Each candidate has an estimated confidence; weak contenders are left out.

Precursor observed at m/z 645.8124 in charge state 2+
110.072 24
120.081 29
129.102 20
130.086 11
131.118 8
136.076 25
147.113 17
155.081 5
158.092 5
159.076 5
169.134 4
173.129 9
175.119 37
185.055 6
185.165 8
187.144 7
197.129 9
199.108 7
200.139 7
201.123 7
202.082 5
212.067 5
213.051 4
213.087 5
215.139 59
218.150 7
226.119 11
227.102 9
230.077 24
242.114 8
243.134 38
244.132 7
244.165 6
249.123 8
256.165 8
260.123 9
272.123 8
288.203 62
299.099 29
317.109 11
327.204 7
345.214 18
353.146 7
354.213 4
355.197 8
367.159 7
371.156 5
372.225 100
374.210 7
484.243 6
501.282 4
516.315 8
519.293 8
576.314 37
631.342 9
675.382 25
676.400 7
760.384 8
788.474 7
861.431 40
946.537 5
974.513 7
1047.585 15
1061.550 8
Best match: DNSITEDIDIR (0.99)
Monoisotopic mass: 1289.6099 Da
Error: +0.3 ppm
Matched intensity: 28%
Backbone bonds with an ion: 8 of 10
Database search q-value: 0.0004
Precursor neutral mass: 1289.610 Da
Order taken from the database: D1-N2, I8-D9
Peak annotations: 158.09 y1-NH3; 175.12 y1; 202.08 a2; 212.07 b2-H2O; 213.05 b2-NH3; 230.08 b2; 288.20 y2; 299.10 b3-H2O; 317.11 b3; 516.32 y4; 631.34 y5; 760.38 y6; 861.43 y7; 974.51 y8; 1061.55 y9

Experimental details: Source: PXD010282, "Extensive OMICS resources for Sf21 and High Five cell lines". Species in the dataset: Spodoptera frugiperda and Trichoplusia ni. Sample conditions: strain: Sf21; material: cells; extract: tryptic peptides, high pH reversed-phase prefractionated; method: MaxQuant Andromeda peak list, HCD FTMS. Protease used: trypsin. Charge deconvolution was applied to those fragments whose charge was readable.